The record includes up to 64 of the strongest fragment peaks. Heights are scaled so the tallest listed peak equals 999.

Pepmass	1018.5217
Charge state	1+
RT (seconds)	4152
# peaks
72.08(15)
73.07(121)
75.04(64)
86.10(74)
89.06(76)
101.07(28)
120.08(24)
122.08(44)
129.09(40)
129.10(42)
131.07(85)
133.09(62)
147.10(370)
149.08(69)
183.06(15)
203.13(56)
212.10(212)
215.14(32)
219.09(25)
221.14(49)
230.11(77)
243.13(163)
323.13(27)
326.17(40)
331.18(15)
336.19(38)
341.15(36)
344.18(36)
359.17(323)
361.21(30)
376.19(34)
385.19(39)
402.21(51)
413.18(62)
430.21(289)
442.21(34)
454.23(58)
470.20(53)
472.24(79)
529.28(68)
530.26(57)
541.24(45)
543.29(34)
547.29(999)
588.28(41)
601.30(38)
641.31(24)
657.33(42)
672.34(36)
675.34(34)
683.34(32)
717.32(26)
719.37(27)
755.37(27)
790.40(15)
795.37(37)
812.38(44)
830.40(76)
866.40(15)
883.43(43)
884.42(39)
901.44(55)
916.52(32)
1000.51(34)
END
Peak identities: y3 336.19, y5 547.29, y6 675.34, b2 243.13, b3 344.18, b4 472.24, b6 683.34, b7 830.40, b8 901.44, y5-NH3 530.26, b4-H2O 454.23, b8-H2O 883.43, b8-NH3 884.42, a2 215.14, prec-H2O 1000.51, int. PNF 359.17, int. PNFA 430.21, imm. V 72.08, imm. L/I 86.10, imm. Q 101.07, imm. F 120.08
Best match: IETQPNFAV
Chance of being right: 0.99
Theoretical neutral mass: 1017.5131 Da
Intensity explained: 52%
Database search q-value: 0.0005
Source protein: UDP-N-acetylglucosamine--peptide N-acetylglucosaminyltransferase 110 kDa subunit (OGT, O15294)
Neutral mass: 1017.514 Da
Residues the ladder does not order: I1-E2, P5-N6

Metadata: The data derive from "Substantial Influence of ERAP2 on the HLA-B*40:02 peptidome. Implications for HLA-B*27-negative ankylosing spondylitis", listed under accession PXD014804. The sample is from Homo sapiens. Sample details: strain: HMy2.C1R transfected with HLA-B*40:02; material: B lymphoblastoid cells; extract: HLA class I-bound peptides (W6/32 immunoaffinity, acid elution). Undigested sample; no protease applied. Setup: Q Exactive, HCD.